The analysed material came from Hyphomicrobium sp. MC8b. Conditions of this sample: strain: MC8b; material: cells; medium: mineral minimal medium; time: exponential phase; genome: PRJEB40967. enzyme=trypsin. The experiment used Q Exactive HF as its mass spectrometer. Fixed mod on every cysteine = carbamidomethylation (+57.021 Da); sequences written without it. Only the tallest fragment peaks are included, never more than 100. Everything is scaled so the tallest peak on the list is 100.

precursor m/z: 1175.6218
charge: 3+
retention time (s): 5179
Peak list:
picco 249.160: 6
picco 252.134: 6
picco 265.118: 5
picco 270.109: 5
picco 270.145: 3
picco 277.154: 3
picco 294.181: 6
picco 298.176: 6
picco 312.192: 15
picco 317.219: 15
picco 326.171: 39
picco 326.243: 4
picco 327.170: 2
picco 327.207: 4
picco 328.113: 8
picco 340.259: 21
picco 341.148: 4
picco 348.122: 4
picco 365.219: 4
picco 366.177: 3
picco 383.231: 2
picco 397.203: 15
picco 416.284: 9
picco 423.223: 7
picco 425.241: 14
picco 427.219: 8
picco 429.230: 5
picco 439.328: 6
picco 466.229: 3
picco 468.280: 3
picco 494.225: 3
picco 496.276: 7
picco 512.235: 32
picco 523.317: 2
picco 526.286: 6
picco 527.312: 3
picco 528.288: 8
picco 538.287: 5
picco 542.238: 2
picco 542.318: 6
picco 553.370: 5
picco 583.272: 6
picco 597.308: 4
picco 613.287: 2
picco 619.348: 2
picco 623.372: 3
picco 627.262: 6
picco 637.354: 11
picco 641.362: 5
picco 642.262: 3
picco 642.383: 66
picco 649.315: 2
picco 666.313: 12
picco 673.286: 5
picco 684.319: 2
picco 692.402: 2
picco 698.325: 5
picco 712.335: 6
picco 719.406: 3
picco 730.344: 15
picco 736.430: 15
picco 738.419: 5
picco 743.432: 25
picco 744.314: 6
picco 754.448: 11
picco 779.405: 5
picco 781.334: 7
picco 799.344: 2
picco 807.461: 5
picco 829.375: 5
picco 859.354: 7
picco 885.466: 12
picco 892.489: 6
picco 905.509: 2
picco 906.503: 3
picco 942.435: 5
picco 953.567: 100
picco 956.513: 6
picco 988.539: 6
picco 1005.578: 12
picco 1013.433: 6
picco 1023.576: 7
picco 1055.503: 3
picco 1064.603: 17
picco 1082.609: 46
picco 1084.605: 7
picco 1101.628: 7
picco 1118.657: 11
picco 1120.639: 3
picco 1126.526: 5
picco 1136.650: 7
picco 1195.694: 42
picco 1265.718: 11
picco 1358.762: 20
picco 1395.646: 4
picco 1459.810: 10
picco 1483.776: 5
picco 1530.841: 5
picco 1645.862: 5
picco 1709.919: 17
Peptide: IILVNSNPATIMTDPDLADATYIEPITPEVVAK (99%)
Molecular formula: C158H258N36O52S; Theoretical neutral mass: 3523.8372 Da; Precursor mass error: +1.8 ppm; Cleavages seen: 18 of 32; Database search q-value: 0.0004; Source protein: Carbamoyl phosphate synthase large chain (carB, N0B6J0); Precursor neutral mass: 3523.844 Da
Assignments: 953.57: y(9), 642.38: y(6), 1082.61: y(10), 1195.69: y(11), 326.17: internal PDL, 512.24: internal PDLAD, 743.43: y(7), 340.26: b(3), 1358.76: y(12), 1064.60: y(10)-H2O, 736.43: b(7)-H2O, 312.19: internal PIT, 317.22: y(3), 425.24: internal PEVV, 1005.58: b(10)-H2O, 637.35: internal PITPEV, 1118.66: b(11)-H2O, 754.45: b(7), 1459.81: y(13), 416.28: y(4), 328.11: internal DPD, 427.22: internal TPEV, 496.28: internal PEVVA, 1136.65: b(11), 1023.58: b(10), 583.27: internal PDLADA, 439.33: b(4), 294.18: internal PIT-H2O, 249.16: internal YI-CO, 252.13: internal PAT-H2O, 553.37: b(5), 1645.86: y(15), 265.12: internal TY, 538.29: internal PITPE, 1483.78: b(14), 1530.84: y(14), 348.12: internal MTD, 326.24: internal ILV, 270.15: internal PAT, 277.15: internal YI, 468.28: y(9)-H2O++, 527.31: y(5)-H2O, 906.50: y(17)-H2O++, 623.37: b(6)-NH3, 383.23: internal PATI, 905.51: b(9)-NH3